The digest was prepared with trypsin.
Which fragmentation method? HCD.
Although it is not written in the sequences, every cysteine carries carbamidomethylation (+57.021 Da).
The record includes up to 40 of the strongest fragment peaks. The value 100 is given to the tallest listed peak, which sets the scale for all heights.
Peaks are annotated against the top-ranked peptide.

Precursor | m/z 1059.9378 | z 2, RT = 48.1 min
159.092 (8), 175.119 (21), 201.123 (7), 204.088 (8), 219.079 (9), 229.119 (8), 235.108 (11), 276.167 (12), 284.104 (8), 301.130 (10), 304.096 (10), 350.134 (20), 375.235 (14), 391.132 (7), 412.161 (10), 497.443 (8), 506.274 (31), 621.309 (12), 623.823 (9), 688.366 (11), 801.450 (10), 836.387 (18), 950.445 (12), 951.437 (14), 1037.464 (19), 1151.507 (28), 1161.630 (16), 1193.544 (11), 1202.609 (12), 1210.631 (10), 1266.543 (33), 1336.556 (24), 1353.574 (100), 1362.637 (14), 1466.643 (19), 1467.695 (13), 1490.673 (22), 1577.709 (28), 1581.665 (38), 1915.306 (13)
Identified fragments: y1 +R (175.119), y2 +T (276.167), y3 +V (375.235), y4 +M (506.274), y5 +D (621.309), y7 +TN (836.387), y8 +N (950.445), y9 +S (1037.464), y10 +N (1151.507), y11 +D (1266.543), y12 +S (1353.574), y13 +I (1466.643), y14 +D (1581.665), b3 +GDM (304.096), b4 +S (391.132), y12-NH3 (1336.556), internal-IS (201.123), internal-MS (219.079), internal-DI (229.119), internal-SF (235.108), internal-SFD (350.134)
Peptide matches:
#1 GDMSFDISDNSNTNDMVTR (prob. 99%)
Elemental formula: C83H131N25O36S2
Error: -0.9 ppm
Share of listed intensity explained: 66%
Backbone bonds with an ion: 15 of 18
Measured neutral mass: 2117.861 Da